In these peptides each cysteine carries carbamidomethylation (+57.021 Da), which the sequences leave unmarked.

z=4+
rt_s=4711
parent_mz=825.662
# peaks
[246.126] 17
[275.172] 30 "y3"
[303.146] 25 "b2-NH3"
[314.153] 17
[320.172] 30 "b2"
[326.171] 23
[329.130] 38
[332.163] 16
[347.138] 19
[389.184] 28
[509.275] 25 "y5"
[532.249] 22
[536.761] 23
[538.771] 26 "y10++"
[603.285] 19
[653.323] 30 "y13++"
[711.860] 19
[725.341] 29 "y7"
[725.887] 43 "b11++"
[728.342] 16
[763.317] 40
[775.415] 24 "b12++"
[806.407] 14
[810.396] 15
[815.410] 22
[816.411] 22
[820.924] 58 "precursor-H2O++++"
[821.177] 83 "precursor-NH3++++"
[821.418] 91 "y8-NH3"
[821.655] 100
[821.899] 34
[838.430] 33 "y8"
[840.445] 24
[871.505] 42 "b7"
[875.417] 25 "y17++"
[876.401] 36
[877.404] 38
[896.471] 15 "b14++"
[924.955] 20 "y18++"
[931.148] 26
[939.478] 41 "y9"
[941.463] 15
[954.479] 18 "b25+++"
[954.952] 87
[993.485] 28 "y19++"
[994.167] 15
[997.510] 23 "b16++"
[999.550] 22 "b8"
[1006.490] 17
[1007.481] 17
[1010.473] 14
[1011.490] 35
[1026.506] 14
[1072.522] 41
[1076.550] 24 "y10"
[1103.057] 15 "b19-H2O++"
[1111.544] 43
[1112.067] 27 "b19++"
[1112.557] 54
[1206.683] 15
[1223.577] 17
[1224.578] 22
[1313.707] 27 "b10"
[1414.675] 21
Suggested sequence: YRPLILDQWQHVELSDGTAHTITDAYAGK with an M+1 precursor
Match probability: 0.90
Modified residues: none
Elemental formula: C148H224N40O46
Monoisotopic mass: 3297.6418 Da
Explained intensity: 45%
Bonds covered: 15 of 28
From protein: Ciliary neurotrophic factor receptor subunit alpha (Cntfr, O88507)
Location: 246-274
Organism: Mus musculus
Neutral mass: 3298.619 Da (M+1 peak)
Residues the ladder does not order: Y1-R2, P3-D7, W9-Q10, E13-L14, S15-D16, G17-A19, T23-D24, A27-K29

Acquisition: Sample organism: Mus musculus. Conditions of this sample: material: brain tryptic digest; dose: 100 ng peptide injected. Digestion protease: trypsin. Instrument = Q Exactive; fragmentation = HCD.